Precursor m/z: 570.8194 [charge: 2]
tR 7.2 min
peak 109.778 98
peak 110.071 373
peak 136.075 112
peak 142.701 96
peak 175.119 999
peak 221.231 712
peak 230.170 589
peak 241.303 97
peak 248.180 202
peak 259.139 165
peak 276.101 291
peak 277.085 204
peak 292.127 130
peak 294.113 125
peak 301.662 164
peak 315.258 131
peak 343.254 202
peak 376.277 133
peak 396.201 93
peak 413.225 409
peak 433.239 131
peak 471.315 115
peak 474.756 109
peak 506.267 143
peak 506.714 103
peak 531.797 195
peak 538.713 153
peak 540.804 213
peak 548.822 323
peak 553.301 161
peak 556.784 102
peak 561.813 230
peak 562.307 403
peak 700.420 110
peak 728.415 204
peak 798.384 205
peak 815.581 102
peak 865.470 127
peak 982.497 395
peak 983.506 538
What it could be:
1. (tmt)-LQQEHTR (confidence 95%)
Modified residues: a TMT 6/10/11-plex tag on the N-terminus
Monoisotopic mass: 1139.6250 Da
Mass error: -0.7 ppm
Neutral mass: 1139.624 Da
Order not fixed by the main ion series: Q3-E4
Fragment matches:
imm. H: 110.071
y(1): 175.119
whole tag: 230.170
y(2)-NH3: 259.139
a(1): 315.258
b(1): 343.254
y(3)-NH3: 396.201
y(3): 413.225
b(5)^2+: 433.239
b(2): 471.315
b(6)-H2O^2+: 474.756
prec-H2O^2+: 561.813
prec-NH3^2+: 562.307
a(4): 700.420
b(4): 728.415
y(6): 798.384
b(5): 865.470

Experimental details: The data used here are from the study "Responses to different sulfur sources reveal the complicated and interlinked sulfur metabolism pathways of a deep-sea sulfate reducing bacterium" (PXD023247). This sample is of Oceanidesulfovibrio marinus origin. Sample conditions: run type: fraction series; strain: CS1; material: cells. Peptides were produced with trypsin as the protease. Measured on Q Exactive Plus (HCD).